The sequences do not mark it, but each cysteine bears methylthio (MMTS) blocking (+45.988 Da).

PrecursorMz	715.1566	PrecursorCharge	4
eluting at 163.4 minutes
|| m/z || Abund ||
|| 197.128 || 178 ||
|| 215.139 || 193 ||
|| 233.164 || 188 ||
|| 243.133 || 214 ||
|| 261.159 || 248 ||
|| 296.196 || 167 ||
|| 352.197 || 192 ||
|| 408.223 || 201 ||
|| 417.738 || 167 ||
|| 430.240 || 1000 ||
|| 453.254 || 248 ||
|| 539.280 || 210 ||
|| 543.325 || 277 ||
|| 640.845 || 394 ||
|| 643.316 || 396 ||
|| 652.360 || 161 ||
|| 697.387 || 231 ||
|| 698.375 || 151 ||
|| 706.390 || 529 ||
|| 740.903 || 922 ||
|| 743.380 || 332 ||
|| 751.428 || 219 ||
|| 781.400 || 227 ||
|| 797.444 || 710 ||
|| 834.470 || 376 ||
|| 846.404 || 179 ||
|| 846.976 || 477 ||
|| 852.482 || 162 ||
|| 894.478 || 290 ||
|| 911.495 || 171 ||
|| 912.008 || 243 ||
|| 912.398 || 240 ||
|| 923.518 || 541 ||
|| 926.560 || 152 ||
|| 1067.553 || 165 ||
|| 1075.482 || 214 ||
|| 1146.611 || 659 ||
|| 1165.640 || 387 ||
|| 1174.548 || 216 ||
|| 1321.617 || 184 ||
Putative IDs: {"LPNVDLVTALEVLSLGRPNLPTHNFK": "secure, 98%"}
Formula: C130H213N35O37
Monoisotopic mass: 2856.5862 Da
Error: +3.9 ppm
Share of listed intensity explained: 49%
Bond coverage: 14 of 25
Source protein: Mediator of RNA polymerase II transcription subunit 14 (RGR1, P19263)
Position in protein: 195-220
Order taken from the database: L1-D5, G16-R17, P18-L20, P21-H23, N24-K26
What each peak is:
m/z 215.139: int. LE-CO
m/z 243.133: int. LE
m/z 408.223: y3
m/z 539.280: b5
m/z 640.845: y11(2+)
m/z 652.360: b6
m/z 697.387: y12(2+)
m/z 740.903: y13(2+)
m/z 743.380: y6
m/z 751.428: b7
m/z 797.444: y14(2+)
m/z 834.470: b8-H2O
m/z 846.976: y15(2+)
m/z 852.482: b8
m/z 911.495: y16(2+)
m/z 923.518: b9
m/z 1067.553: y9
m/z 1165.640: b11
Apparently also in the isolation window: THLYQPGDYVFLVPVVFSNHIPETIYLPSAR, charge 5, m/z 715.38; its peaks: b3 352.197, y4 430.240, y5 543.325, b5 643.316, y6 706.390, b9 1075.482, y10 1146.611, b10 1174.548, b11 1321.617

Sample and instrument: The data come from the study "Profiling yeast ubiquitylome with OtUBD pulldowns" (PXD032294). Sample species: Saccharomyces cerevisiae. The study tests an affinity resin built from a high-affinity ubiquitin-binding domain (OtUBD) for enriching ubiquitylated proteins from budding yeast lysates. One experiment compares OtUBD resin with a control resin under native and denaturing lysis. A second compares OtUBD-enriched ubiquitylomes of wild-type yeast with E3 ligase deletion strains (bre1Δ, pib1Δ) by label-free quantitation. Experimental condition: material: whole cell lysate, affinity pulldown eluate; medium: YPD; time: mid-exponential phase. Proteins were cut into peptides with trypsin. Acquisition instrument: Q Exactive.